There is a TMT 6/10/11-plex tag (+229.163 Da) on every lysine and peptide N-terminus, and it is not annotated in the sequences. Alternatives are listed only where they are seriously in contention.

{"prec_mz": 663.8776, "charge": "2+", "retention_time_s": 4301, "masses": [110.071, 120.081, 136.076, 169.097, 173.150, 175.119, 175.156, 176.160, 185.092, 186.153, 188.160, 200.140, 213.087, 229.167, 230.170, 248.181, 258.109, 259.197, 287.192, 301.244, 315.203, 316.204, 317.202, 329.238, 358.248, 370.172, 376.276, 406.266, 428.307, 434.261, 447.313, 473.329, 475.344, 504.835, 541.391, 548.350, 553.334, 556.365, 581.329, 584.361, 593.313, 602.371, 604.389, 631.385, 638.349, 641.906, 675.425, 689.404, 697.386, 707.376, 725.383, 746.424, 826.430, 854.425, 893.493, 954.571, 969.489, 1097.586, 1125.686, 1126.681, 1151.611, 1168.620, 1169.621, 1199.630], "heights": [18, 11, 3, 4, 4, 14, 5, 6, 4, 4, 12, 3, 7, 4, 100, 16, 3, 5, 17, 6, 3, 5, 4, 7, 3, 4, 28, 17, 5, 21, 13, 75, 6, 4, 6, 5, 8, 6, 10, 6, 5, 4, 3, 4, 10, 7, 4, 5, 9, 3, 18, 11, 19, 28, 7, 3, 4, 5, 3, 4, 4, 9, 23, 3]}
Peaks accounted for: 376.276 y1, 473.329 y2, 602.371 y3, 689.404 y4, 746.424 y5, 893.493 y6, 287.192 b1, 434.261 b2, 581.329 b3, 638.349 b4, 725.383 b5, 854.425 b6, 584.361 y3-H2O, 707.376 b5-H2O, 259.197 a1, 406.266 a2, 553.334 a3, 697.386 a5, 826.430 a6, 120.081 imm(F), 230.170 cleaved tag
Proposed peptide: GFFGSEPK
Conf.: confident
PTMs: only the fixed ones | Chemical formula: C57[13C]8H97N11[15N]2O16 | Precursor mass error: +1.6 ppm | Backbone bonds with an ion: 7 of 7 | From protein: Transmembrane protein adipocyte-associated 1 (TPRA1, Q86W33) | Taxon: Homo sapiens | Observed mass: 1325.741 Da | Stretches of unproven order: none

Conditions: In terms of species, the sample is from Homo sapiens. Sample conditions: strain: HUDEP2; material: cells; mixed conditions: wild type and HBB knockout. Digestion was done with trypsin. The mass spectrometer used was LTQ Orbitrap, with HCD as the fragmentation method.